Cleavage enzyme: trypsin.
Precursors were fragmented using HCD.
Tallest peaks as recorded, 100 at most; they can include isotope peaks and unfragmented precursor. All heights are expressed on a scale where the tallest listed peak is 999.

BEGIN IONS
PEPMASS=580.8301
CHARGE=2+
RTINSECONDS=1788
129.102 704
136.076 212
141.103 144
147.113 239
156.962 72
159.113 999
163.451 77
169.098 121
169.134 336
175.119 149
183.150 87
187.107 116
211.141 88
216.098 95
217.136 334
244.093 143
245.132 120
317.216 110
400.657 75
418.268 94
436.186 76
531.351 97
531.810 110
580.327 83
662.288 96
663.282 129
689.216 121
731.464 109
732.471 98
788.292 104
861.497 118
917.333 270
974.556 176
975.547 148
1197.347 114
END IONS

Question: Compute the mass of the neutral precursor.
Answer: By the relation M = (m/z − 1.00728) × 2, M is 1159.646 Da.

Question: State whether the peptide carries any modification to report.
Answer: The answer is no.

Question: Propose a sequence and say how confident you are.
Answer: SVNESIITGIK
Assignment confidence: 0.99

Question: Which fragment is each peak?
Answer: 159.11 [a2], 129.10 [y1-H2O], 147.11 [y1], 974.56 [y9], 169.10 [b2-H2O], 187.11 [b2], 317.22 [y3], 731.46 [y7], 732.47 [y7 isotope], 531.35 [y5], 418.27 [y4]

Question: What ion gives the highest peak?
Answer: Ion a2 is the peak at m/z 159.113: the first 2 residues (SV), charge 1+, minus CO.

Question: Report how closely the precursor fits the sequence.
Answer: m/z calculated: 580.8297. Resulting error: +0.7 ppm.

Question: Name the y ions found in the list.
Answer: y1, y3, y4, y5, y7 and y9.

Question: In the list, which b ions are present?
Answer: b2.